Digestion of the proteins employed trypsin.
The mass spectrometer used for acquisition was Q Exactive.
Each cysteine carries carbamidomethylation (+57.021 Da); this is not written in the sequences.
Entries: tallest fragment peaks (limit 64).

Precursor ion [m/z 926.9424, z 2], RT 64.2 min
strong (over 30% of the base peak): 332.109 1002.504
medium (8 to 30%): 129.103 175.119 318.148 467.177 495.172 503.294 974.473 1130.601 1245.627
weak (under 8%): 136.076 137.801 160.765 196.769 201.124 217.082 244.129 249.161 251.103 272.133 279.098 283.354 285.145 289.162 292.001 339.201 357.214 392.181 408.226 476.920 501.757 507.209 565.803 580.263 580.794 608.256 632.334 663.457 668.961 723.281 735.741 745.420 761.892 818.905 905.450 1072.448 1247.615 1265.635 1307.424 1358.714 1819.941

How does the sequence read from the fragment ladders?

The precursor ion (m/z 926.9424, charge 2+) has a neutral mass of 1851.870 Da.

y ladder, read from the C-terminal end, beginning with water plus a proton (19.018):
y1 175.119: +156.101 = R
y2 289.162: +114.043 = N
y4 503.294: +214.132 = a mass that would fit L/I + T
y5 632.334: +129.040 = E
y6 745.420: +113.086 = L/I
y7 905.450: +160.030 = C(+57.02)
y8 1002.504: +97.054 = P
y9 1130.601: +128.097 = K
y10 1245.627: +115.026 = D
y11 1358.714: +113.087 = L/I
Remainder from the last y ion to MH+: 494.16 = an unresolved gap

b series (read from the N-terminus; start 1.007, a proton):
b2 217.082: +216.075 = a mass that would fit D + T, or E + S
b3 332.109: +115.027 = D
b4 495.172: +163.063 = Y
b5 608.256: +113.084 = L/I
b6 723.281: +115.025 = D

From these steps alone: [216.075]DYLDKPCLE[214.132]NR. Each L may be isoleucine.

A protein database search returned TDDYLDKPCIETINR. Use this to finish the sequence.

The gap of 216.075 is TD, calculated 216.075.
The gap of 214.132 is TI, calculated 214.132.
Whole peptide: calculated 1851.867 Da, measured 1851.870.

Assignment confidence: 99%
Interpreted peaks: imm Y = 136.076, y1 = 175.119, b2 = 217.082, int DK = 244.129, int DY-CO = 251.103, y2-NH3 = 272.133, int DY = 279.098, y2 = 289.162, b3 = 332.109, int LDK = 357.214, int DYL = 392.181, a4 = 467.177, b4 = 495.172, y8++ = 501.757, y4 = 503.294, int DDYL = 507.209, y9++ = 565.803, a5 = 580.263, b5 = 608.256, y5 = 632.334, b6 = 723.281, y6 = 745.420, y13++ = 818.905, y7 = 905.450, y8 = 1002.504, y9 = 1130.601, y10 = 1245.627, y11 = 1358.714